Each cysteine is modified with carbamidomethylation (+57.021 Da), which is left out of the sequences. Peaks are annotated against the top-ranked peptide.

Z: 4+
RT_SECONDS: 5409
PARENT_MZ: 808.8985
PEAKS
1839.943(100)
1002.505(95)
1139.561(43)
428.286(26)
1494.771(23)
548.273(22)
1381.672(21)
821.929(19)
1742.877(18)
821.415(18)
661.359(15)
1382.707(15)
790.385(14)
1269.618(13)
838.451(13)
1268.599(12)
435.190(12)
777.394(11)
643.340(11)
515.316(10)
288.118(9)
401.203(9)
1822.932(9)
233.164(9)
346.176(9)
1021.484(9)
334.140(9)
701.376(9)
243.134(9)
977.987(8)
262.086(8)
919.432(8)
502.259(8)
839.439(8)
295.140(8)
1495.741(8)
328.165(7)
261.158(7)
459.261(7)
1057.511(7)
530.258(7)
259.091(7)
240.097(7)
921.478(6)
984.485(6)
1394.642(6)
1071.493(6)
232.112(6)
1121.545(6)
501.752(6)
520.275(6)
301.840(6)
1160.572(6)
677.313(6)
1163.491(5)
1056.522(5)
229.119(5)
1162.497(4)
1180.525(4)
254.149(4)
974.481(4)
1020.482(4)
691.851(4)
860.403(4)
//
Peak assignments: 233.164 int FI-CO, 243.134 int IE, 254.149 b3-H2O, 259.091 int EE, 261.158 int FI, 262.086 int TC, 288.118 int TGE, 328.165 int PTF-H2O, 334.140 int GEF, 346.176 int PTF, 401.203 b4, 428.286 y4, 501.752 y9++, 515.316 y5, 520.275 a5, 530.258 b5-H2O, 548.273 b5, 643.340 b6-H2O, 661.359 b6, 777.394 y7, 790.385 b7, 821.415 y14++, 919.432 b8, 984.485 y9-H2O, 1002.505 y9, 1020.482 b9, 1121.545 y10-H2O, 1139.561 y10, 1162.497 b10-H2O, 1163.491 b10-H2O iso1, 1180.525 b10, 1268.599 y11, 1381.672 y12, 1394.642 b24-NH3++, 1494.771 y13, 1742.877 y15, 1822.932 y16-NH3, 1839.943 y16
Top hit: LTGEFIEETCVNPTFILEHPQMMSPLAK
Reliability: 99%
Other possibilities: none found
Monoisotopic mass: 3231.5654 Da
Share of listed intensity explained: 74%
Cleavages seen: 18 of 27
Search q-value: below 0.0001
Measured neutral mass: 3231.565 Da
Stretches of unproven order: L1-E4, V11-N12, P20-Q21, P25-K28

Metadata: This sample is of Sordaria macrospora origin. Sample details: strain: R19027 (wild type); genotype: wild type; genome: PRJNA391581; material: mycelium; time: 7 days; medium: BMM liquid medium; method: trypsin digestion, pH 8. Proteins were cut into peptides with trypsin.